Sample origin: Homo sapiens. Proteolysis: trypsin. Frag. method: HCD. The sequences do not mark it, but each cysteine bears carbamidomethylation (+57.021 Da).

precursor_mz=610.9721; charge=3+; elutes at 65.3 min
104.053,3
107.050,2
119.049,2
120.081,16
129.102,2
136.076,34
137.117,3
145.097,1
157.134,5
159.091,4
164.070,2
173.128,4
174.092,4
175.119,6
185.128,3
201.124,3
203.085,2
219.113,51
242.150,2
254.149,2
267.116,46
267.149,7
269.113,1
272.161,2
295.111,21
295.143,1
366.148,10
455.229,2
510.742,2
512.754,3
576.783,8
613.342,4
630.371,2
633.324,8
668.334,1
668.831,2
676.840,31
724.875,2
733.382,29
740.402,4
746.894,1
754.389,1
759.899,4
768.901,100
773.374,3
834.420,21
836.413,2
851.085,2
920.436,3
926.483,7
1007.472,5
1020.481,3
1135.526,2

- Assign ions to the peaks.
  175.119 = y1 | 630.371 = y5 | 512.754 = y8^2+ | 576.783 = y9^2+ | 633.324 = y10^2+ | 676.840 = y11^2+ | 733.382 = y12^2+ | 768.901 = y13^2+ | 834.420 = y14^2+ | 295.111 = b2 | 366.148 = b3 | 613.342 = y5-17 | 773.374 = y6-17 | 920.436 = y7-17 | 1007.472 = y8-17 | 1135.526 = y9-17 | 668.334 = y11-17^2+ | 724.875 = y12-17^2+ | 759.899 = y13-18^2+ | 267.116 = a2 | 157.134 = int AL-28 | 173.128 = int LS-28 | 185.128 = int AL | 201.124 = int LS | 203.085 = int MA | 242.150 = int LQ | 254.149 = int ALS-18 | 272.161 = int ALS | 104.053 = imm M | 120.081 = imm F | 136.076 = imm Y | 668.831 = y11-17^2+ isotope

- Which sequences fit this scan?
  YMALSLQSFCPTTRR [99%]